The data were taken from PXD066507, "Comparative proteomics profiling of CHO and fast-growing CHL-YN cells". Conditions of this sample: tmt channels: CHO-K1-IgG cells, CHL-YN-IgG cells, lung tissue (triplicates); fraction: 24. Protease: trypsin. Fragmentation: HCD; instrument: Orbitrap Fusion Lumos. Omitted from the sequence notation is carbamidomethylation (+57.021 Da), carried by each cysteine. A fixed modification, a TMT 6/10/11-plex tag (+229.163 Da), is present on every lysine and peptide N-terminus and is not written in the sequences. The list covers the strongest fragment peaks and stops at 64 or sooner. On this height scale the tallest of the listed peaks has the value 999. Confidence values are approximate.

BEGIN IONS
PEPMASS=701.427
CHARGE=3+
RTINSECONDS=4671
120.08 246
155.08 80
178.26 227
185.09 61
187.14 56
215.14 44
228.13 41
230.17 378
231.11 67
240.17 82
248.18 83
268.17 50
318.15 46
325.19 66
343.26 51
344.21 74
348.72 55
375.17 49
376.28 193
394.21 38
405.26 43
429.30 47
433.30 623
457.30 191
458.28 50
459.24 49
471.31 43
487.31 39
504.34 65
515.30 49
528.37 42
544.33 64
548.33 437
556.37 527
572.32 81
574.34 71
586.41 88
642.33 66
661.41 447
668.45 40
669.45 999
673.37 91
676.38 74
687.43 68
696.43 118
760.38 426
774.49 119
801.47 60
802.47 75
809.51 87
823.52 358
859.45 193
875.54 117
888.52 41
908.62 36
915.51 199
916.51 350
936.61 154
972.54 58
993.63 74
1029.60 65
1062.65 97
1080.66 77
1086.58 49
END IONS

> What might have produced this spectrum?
{"NLVLPGIGSFTIIDGK": 0.99}

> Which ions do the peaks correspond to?
b4 (669.45); y2 (433.30); b3 (556.37); y4 (661.41); y3 (548.33); whole tag (230.17); b6 (823.52); immonium F (120.08); y1 (376.28); b2 (457.30); b7 (936.61); y5 (774.49); y6 (875.54); b9-H2O (1062.65); PG internal (155.08); b9 (1080.66); b8 (993.63); b1 (344.21); PGIG internal (325.19); TI-CO internal (187.14); LPG internal (268.17); a2 (429.30); TI internal (215.14); a3 (528.37); GIG internal (228.13); a7 (908.62)
Probably mixed in: LAGPQLVQMFIGDGAK (3+), giving b3 (471.31); y3 (504.34); y5 (676.38); b5 (696.43); b6 (809.51)